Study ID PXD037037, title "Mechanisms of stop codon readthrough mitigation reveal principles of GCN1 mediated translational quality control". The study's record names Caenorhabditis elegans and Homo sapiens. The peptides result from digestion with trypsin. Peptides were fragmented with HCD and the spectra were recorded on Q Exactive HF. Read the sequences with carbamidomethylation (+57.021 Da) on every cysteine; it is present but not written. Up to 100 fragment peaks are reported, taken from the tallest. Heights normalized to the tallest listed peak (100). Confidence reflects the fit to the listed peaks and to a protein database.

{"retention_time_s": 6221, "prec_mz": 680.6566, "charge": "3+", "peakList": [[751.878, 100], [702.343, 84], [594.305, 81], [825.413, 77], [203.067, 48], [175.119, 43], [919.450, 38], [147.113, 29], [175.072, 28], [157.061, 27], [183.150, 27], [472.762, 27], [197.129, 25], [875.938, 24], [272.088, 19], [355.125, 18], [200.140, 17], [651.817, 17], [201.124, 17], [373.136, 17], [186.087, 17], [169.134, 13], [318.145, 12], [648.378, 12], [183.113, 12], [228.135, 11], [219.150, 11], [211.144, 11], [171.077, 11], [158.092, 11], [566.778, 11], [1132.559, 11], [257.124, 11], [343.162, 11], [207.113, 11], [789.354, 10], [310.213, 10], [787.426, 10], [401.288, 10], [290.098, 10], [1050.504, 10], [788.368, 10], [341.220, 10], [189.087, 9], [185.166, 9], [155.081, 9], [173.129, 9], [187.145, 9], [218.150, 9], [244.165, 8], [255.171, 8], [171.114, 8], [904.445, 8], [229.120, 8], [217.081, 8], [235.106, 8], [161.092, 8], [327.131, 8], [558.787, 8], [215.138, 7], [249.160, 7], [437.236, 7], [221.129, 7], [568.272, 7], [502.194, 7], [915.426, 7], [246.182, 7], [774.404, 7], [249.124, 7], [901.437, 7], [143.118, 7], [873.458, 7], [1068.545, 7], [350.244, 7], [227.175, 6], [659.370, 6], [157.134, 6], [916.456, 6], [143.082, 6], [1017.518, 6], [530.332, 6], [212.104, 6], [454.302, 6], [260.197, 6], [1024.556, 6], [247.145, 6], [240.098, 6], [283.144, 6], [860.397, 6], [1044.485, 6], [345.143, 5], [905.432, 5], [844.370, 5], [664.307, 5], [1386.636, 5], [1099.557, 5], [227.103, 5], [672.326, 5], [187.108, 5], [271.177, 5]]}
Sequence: SDSTFVTDAGDREEELLR [firm, 99%]
Modifications: none
Chemical formula: C84H134N24O35
Calculated mass: 2038.9443 Da
Bonds covered: 13 of 17
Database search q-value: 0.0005
Taxon: Caenorhabditis elegans
Order not shown by the fragments: S1-D2, G10-D11, R12-E13
Labelled peaks: y1-NH3 at 158.092, internal-ST-CO at 161.092, internal-ST-H2O at 171.077, internal-VT-CO at 173.129, a2 at 175.072, y1 at 175.119, internal-VT-H2O at 183.113, internal-ST at 189.087, internal-VT at 201.124, b2 at 203.067, internal-TD at 217.081, internal-FV-CO at 219.150, internal-TF-CO at 221.129, internal-LL at 227.175, internal-FV at 247.145, internal-TF at 249.124, y2-NH3 at 271.177, b3-H2O at 272.088, b3 at 290.098, internal-TDAG at 345.143, b4-H2O at 373.136, y3 at 401.288, y7^2 at 472.762, y4 at 530.332, y9^2 at 558.787, y10^2 at 594.305, y11^2 at 651.817, y5 at 659.370, y12^2 at 702.343, y13^2 at 751.878, y14^2 at 825.413, y15^2 at 875.938, y16^2 at 919.450